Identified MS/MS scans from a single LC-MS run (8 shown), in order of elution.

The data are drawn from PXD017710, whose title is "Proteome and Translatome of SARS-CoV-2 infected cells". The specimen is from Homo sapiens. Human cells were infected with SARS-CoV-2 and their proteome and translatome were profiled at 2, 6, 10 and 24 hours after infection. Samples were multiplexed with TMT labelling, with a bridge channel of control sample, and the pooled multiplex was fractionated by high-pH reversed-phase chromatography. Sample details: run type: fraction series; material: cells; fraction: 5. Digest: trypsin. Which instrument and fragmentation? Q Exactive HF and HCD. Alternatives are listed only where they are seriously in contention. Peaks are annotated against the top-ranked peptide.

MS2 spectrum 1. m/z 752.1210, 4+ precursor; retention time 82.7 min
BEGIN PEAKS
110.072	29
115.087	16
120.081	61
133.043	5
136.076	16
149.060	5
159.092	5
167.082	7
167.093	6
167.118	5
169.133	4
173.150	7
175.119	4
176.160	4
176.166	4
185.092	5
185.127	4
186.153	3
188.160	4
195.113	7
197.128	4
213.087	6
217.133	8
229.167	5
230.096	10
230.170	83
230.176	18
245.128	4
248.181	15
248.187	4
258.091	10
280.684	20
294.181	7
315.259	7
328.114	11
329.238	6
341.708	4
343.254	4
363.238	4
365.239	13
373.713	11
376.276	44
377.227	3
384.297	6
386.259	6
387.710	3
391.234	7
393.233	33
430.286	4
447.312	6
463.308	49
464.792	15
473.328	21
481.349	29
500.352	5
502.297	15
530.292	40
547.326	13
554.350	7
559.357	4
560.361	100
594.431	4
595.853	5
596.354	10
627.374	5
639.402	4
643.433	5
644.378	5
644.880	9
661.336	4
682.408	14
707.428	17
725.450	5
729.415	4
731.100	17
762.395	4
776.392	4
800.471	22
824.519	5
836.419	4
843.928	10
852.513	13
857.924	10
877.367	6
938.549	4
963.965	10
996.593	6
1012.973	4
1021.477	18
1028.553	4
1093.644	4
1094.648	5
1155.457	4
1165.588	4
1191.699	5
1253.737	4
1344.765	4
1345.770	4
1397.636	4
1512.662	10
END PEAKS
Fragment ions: y1 at 376.28, y2 at 463.31, y3 at 560.36, y3++ at 280.68, y4 at 707.43, b1 at 393.23, b2 at 530.29, b4++ at 387.71, b7 at 1165.59, b10++ at 776.39, b11++ at 857.92, b13++ at 963.97, b14++ at 1021.48, b14-NH3++ at 1012.97, a1 at 365.24, a2 at 502.30, PS-H2O internal at 167.08, PS internal at 185.09, PD internal at 213.09, PF-CO internal at 217.13, PC[Carbamidomethyl]-CO internal at 230.10, PF internal at 245.13, PC[Carbamidomethyl] internal at 258.09, PDD internal at 328.11, immonium H at 110.07, immonium F at 120.08, immonium C(cam) at 133.04, immonium Y at 136.08, whole tag at 230.17
Interpretation: [TMT6plex]-YHPFLYDRETYPDDPC[Carbamidomethyl]FPSK[TMT6plex] - 99%
Error: +2.6 ppm
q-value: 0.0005
Protein match: Structural maintenance of chromosomes flexible hinge domain-containing protein 1 (SMCHD1, A6NHR9)
Protein positions: 429-448
Organism: Homo sapiens

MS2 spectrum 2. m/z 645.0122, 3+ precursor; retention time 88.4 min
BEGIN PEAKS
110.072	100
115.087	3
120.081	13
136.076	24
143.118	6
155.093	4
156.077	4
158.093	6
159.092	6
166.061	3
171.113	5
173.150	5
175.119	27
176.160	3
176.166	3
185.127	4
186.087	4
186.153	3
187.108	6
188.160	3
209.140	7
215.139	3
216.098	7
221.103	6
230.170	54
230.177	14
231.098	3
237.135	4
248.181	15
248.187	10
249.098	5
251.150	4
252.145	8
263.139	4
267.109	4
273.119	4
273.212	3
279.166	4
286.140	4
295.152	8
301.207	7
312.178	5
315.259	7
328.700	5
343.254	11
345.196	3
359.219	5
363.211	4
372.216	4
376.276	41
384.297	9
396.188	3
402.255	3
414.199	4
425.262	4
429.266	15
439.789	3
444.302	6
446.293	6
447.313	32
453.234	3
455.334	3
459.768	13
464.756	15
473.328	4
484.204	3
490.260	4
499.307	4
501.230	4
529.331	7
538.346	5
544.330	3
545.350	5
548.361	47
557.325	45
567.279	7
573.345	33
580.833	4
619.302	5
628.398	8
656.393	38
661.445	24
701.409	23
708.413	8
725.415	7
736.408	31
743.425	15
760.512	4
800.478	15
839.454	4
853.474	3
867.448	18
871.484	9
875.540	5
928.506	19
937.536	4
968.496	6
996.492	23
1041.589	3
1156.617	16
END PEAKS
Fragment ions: y1 at 175.12, y2 at 312.18, y3 at 425.26, y4 at 538.35, y5 at 701.41, y6 at 800.48, y7 at 937.54, b1 at 343.25, b2 at 444.30, b3 at 573.35, b4 at 736.41, b5 at 867.45, b6 at 996.49, b7++ at 567.28, y1-NH3 at 158.09, y2-NH3 at 295.15, a1 at 315.26, a3 at 545.35, a4 at 708.41, a5 at 839.45, a6 at 968.50, immonium H at 110.07, immonium Y at 136.08, whole tag at 230.17
Interpretation: [TMT6plex]-ITEYMEHVYLIHR - 99%
Error: +0.9 ppm
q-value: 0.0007
Protein match: Oxysterol-binding protein-related protein 2 (OSBPL2, Q9H1P3)
Protein positions: 107-119
Organism: Homo sapiens

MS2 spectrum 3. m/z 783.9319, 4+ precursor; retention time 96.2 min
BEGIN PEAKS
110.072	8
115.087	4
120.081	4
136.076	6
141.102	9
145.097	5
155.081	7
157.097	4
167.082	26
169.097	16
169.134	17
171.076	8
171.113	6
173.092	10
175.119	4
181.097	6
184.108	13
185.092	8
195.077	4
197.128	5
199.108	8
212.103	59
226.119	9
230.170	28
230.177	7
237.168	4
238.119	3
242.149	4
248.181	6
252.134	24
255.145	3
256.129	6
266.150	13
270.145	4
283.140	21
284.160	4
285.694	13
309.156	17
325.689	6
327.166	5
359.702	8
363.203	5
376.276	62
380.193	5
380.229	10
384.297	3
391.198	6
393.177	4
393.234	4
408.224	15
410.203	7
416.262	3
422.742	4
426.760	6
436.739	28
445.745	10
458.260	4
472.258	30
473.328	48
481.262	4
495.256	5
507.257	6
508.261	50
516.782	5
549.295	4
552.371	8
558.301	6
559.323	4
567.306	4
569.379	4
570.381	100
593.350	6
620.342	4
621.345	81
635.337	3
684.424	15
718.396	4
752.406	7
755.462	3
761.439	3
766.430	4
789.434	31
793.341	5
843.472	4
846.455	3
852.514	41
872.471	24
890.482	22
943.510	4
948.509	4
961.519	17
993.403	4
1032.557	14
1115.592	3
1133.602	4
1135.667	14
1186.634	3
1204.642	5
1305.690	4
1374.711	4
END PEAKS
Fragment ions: y1 at 376.28, y2 at 473.33, y2++ at 237.17, y3 at 570.38, y3++ at 285.69, y4 at 684.42, y5 at 755.46, y6 at 852.51, y6++ at 426.76, y9 at 1135.67, b1 at 393.23, b2 at 508.26, b3 at 621.35, b4 at 718.40, b5 at 789.43, b6 at 890.48, b7 at 961.52, b8 at 1032.56, b9 at 1133.60, b10 at 1204.64, b11 at 1305.69, y3-H2O at 552.37, b6-H2O at 872.47, b7-H2O at 943.51, b9-H2O at 1115.59, b10-H2O at 1186.63, b12-H2O at 1374.71, a3 at 593.35, a5 at 761.44, PA-CO internal at 141.10, AT-CO internal at 145.10, AT-H2O internal at 155.08, SP-CO internal at 157.10, SP-H2O internal at 167.08, PA internal at 169.10, PV-CO internal at 169.13, PT-CO internal at 171.11, AT internal at 173.09, PT-H2O internal at 181.10, PN-CO internal at 184.11, SP internal at 185.09, PV internal at 197.13, PT internal at 199.11, PN internal at 212.10, PAT-H2O internal at 252.13, VPS-H2O internal at 266.15, PAT internal at 270.15, PAN internal at 283.14, VPS internal at 284.16, PNP internal at 309.16, PANP internal at 380.19, PNPV internal at 408.22, PTPN internal at 410.20, PTPNP internal at 507.26, immonium Y at 136.08, whole tag at 230.17
Interpretation: [TMT6plex]-YDIPATAATATSPTPNPVPSVPANPPK[TMT6plex] - 99%
Error: +2.4 ppm
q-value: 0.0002
Protein match: Host cell factor 1 (HCFC1, P51610)
Protein positions: 400-426
Organism: Homo sapiens

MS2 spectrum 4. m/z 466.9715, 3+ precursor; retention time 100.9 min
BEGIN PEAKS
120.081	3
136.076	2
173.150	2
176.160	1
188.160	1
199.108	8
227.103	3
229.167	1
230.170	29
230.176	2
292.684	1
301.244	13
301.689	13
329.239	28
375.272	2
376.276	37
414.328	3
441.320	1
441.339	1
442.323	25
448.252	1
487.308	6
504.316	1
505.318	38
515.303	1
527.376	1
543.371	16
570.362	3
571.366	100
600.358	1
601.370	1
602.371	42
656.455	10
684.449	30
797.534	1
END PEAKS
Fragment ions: y1 at 376.28, y2 at 505.32, y3 at 602.37, y3++ at 301.69, b1 at 329.24, b2 at 442.32, b3 at 571.37, b4 at 684.45, b5 at 797.53, y2-H2O at 487.31, y3-H2O++ at 292.68, a1 at 301.24, a2 at 414.33, a3 at 543.37, a4 at 656.46, PE-CO internal at 199.11, PE internal at 227.10, whole tag at 230.17
Interpretation: [TMT6plex]-VIELLPEK[TMT6plex] - 99%
Error: +1.9 ppm
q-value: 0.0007
Protein match: Rab3 GTPase-activating protein non-catalytic subunit (RAB3GAP2, Q9H2M9)
Protein positions: 1364-1371
Organism: Homo sapiens

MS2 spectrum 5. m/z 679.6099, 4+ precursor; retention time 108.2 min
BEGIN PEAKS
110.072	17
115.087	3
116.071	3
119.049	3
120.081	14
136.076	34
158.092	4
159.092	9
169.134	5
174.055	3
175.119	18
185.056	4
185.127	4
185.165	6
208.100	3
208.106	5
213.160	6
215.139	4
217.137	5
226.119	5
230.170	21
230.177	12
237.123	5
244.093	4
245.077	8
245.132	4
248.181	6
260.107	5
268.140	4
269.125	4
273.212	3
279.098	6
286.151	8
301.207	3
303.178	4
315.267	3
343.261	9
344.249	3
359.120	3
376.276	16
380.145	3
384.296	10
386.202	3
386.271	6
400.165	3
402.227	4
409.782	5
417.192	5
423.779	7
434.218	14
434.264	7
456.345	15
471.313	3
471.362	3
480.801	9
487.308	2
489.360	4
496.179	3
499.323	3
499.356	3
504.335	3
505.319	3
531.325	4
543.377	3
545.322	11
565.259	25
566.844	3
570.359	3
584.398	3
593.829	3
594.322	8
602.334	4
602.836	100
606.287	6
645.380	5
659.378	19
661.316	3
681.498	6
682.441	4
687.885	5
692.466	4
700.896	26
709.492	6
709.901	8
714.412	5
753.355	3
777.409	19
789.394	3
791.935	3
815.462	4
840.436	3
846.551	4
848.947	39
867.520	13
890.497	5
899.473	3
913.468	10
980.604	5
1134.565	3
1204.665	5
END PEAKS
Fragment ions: y1 at 175.12, y2 at 303.18, y3 at 434.22, y4 at 565.26, y6 at 777.41, y7 at 890.50, y9 at 1134.57, b1 at 386.27, b2 at 499.36, b4 at 709.49, b5 at 846.55, b5++ at 423.78, b6++ at 480.80, b7++ at 545.32, b8 at 1204.67, b8++ at 602.84, b8+++ at 402.23, b9++ at 659.38, b10++ at 709.90, b12++ at 848.95, b13++ at 913.47, y1-NH3 at 158.09, y2-NH3 at 286.15, y3-NH3 at 417.19, y5-NH3 at 661.32, b4-NH3 at 692.47, b8-H2O++ at 593.83, b8-NH3++ at 594.32, b10-H2O++ at 700.90, b12-NH3++ at 840.44, a2 at 471.36, a4 at 681.50, LV-CO internal at 185.17, LV internal at 213.16, IT internal at 215.14, LM-CO internal at 217.14, NE internal at 244.09, ED internal at 245.08, LM internal at 245.13, MQ internal at 260.11, YD internal at 279.10, NED internal at 359.12, TYD internal at 380.15, HNED internal at 496.18, immonium H at 110.07, immonium Y at 136.08, whole tag at 230.17
Interpretation: [TMT6plex]-RIPIHNEDITYDELVLMMQR - 99%
Error: +0.7 ppm
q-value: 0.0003
Protein match: Protein TFG (TFG, Q92734)
Protein positions: 23-42
Organism: Homo sapiens

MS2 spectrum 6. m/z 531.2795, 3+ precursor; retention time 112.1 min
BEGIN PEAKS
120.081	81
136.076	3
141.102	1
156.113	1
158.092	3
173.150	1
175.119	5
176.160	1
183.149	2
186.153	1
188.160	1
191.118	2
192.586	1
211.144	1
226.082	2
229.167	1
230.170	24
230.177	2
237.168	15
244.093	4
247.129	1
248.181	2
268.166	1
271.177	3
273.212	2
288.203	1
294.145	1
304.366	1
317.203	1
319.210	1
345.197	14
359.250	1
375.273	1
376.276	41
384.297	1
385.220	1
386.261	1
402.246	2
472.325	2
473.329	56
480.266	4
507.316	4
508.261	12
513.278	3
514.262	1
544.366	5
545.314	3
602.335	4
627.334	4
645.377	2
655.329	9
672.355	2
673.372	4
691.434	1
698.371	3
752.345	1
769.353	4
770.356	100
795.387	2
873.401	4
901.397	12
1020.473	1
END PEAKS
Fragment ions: y1 at 376.28, y2 at 473.33, y2++ at 237.17, y3 at 544.37, y4 at 691.43, b1 at 345.20, b2 at 508.26, b3 at 655.33, b4 at 770.36, b5 at 901.40, y1-NH3 at 359.25, b4-H2O at 752.35, a1 at 317.20, a2 at 480.27, a3 at 627.33, a5 at 873.40, immonium F at 120.08, immonium Y at 136.08, whole tag at 230.17
Interpretation: [TMT6plex]-DYFDMFAPK[TMT6plex] - 99%
Error: +0.5 ppm
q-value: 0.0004
Protein match: Paxillin (PXN, P49023)
Protein positions: 467-475
Organism: Homo sapiens

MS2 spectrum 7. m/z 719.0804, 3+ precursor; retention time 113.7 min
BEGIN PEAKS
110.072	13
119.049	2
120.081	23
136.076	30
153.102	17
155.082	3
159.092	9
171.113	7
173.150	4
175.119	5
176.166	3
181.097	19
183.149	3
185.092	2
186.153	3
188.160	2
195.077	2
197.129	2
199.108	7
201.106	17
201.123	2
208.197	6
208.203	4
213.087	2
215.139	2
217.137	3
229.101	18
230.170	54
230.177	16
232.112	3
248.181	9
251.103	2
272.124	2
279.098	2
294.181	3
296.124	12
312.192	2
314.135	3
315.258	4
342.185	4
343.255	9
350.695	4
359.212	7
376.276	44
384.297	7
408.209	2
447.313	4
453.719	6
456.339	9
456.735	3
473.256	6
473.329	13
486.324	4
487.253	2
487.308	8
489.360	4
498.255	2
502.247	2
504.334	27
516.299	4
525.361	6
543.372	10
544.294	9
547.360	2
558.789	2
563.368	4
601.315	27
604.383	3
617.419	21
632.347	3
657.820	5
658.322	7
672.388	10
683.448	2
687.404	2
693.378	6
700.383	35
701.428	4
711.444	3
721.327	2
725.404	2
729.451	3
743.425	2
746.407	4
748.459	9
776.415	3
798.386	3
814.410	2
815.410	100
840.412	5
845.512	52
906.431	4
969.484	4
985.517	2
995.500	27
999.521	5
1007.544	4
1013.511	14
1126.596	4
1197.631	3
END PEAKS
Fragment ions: y1 at 376.28, y2 at 504.33, y3 at 617.42, y4 at 748.46, y5 at 845.51, b1 at 359.21, b2 at 473.26, b3 at 544.29, b4 at 601.32, b5 at 700.38, b6 at 815.41, b8 at 1013.51, b9 at 1126.60, b10 at 1197.63, y2-H2O at 486.32, y2-NH3 at 487.31, b6-NH3 at 798.39, b8-H2O at 995.50, a3 at 516.30, a5 at 672.39, a8 at 985.52, PT-CO internal at 171.11, PT-H2O internal at 181.10, DP-CO internal at 185.09, TL-H2O internal at 197.13, PT internal at 199.11, PM-CO internal at 201.11, DP internal at 213.09, TL internal at 215.14, PM internal at 229.10, GVD internal at 272.12, PTL-H2O internal at 294.18, DPT-H2O internal at 296.12, PTL internal at 312.19, DPT internal at 314.14, IPM internal at 342.19, whole tag at 230.17
Interpretation: [TMT6plex]-ENAGVDPTLAIPMIQK[TMT6plex] - 99%
Error: +3.2 ppm
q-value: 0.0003
Protein match: G-patch domain and KOW motifs-containing protein (GPKOW, Q92917)
Protein positions: 120-135
Organism: Homo sapiens

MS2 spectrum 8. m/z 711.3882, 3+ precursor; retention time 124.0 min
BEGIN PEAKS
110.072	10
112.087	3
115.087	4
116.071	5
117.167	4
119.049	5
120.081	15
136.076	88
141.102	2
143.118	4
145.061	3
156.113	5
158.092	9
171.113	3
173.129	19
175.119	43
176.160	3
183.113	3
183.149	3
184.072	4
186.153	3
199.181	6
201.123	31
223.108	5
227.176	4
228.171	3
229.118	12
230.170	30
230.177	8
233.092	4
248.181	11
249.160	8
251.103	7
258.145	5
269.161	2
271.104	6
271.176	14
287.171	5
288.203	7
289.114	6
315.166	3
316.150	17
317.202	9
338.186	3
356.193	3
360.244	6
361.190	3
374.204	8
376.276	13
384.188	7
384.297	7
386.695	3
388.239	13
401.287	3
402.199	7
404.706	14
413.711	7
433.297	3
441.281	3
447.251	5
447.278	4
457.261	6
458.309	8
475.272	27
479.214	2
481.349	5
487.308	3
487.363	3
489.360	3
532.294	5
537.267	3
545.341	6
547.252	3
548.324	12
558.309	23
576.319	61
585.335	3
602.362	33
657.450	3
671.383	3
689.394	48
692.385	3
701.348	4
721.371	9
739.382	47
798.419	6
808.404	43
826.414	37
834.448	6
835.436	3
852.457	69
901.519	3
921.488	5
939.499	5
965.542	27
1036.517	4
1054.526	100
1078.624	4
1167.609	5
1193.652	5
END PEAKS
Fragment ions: y1 at 175.12, y2 at 288.20, y3 at 401.29, y4 at 458.31, y5 at 545.34, y6 at 602.36, y7 at 689.39, y8 at 852.46, y9 at 965.54, y10 at 1078.62, y11 at 1193.65, b1 at 317.20, b2 at 388.24, b3 at 475.27, b4 at 576.32, b5 at 739.38, b6 at 826.41, b7 at 939.50, b8 at 1054.53, b9 at 1167.61, y1-NH3 at 158.09, y2-NH3 at 271.18, y4-NH3 at 441.28, y6-NH3 at 585.34, y7-H2O at 671.38, y8-H2O at 834.45, y8-NH3 at 835.44, b3-H2O at 457.26, b4-H2O at 558.31, b5-H2O at 721.37, b6-H2O at 808.40, b7-H2O at 921.49, b8-H2O at 1036.52, a2 at 360.24, a3 at 447.28, a4 at 548.32, a6 at 798.42, GI-CO internal at 143.12, SG internal at 145.06, GI internal at 171.11, SL-CO internal at 173.13, SL-H2O internal at 183.11, IL-CO internal at 199.18, SL internal at 201.12, YS-CO internal at 223.11, IL internal at 227.18, LD internal at 229.12, YS-H2O internal at 233.09, YS internal at 251.10, SGI internal at 258.15, SGSG internal at 289.11, GSGI internal at 315.17, SLD internal at 316.15, YSLD internal at 479.21, immonium R-NH3 at 112.09, immonium Y at 136.08, whole tag at 230.17
Interpretation: [TMT6plex]-SASTYSLDILYSGSGILR - 99%
Error: +3.0 ppm
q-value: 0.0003
Protein match: Microsomal triglyceride transfer protein large subunit (MTTP, P55157)
Protein positions: 627-644
Organism: Homo sapiens